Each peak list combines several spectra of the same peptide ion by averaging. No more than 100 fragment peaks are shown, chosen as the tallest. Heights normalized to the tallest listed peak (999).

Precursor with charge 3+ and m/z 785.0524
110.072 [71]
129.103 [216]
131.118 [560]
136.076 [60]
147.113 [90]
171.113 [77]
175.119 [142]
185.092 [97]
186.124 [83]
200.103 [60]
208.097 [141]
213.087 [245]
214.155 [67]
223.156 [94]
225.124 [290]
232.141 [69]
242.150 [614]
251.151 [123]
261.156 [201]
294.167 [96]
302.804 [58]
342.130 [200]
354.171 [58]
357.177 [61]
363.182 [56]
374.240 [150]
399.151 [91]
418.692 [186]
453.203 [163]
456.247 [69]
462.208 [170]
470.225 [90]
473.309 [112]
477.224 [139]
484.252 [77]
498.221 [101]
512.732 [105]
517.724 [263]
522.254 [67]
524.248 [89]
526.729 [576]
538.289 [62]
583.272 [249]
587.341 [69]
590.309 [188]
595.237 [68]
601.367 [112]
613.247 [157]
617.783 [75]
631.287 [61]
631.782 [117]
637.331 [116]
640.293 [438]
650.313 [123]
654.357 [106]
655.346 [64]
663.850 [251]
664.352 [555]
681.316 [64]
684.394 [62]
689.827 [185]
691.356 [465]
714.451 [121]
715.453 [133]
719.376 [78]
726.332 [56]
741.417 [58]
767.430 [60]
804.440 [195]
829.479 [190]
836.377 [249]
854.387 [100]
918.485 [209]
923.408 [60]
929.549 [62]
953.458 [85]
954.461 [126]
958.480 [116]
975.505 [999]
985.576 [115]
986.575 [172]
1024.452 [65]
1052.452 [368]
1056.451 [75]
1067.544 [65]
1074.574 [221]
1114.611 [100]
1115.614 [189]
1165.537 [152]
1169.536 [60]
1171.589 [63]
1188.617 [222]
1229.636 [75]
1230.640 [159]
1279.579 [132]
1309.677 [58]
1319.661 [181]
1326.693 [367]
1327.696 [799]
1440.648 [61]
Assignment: RHNNQGESELNVGNLTLNMGR
Posterior probability: 99%
Elemental formula: C94H157N35O34S | Calculated mass: 2352.1353 Da | Matched intensity: 43% | Stretches of unproven order: R1-H2
Peak annotations: 110.07 (imm(H)) | 175.12 (y1) | 232.14 (y2) | 294.17 (b2) | 354.17 (b6^2+) | 357.18 (internal ELN) | 363.18 (y3) | 418.69 (b7^2+) | 453.20 (b8-H2O^2+) | 456.25 (internal ELNV) | 462.21 (b8^2+) | 477.22 (y4) | 517.72 (b9-H2O^2+) | 522.25 (b4) | 526.73 (b9^2+) | 583.27 (b10^2+) | 590.31 (y5) | 631.29 (b11-H2O^2+) | 631.78 (b11-NH3^2+) | 640.29 (b11^2+) | 650.31 (b5) | 681.32 (b12-NH3^2+) | 689.83 (b12^2+) | 691.36 (y6) | 804.44 (y7) | 836.38 (b7) | 918.49 (y8) | 923.41 (b8) | 958.48 (y9-NH3) | 975.51 (y9) | 1024.45 (a9) | 1052.45 (b9) | 1074.57 (y10) | 1165.54 (b10) | 1171.59 (y11-NH3) | 1188.62 (y11) | 1279.58 (b11)

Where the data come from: Sample: Escherichia coli. Fragmented using HCD.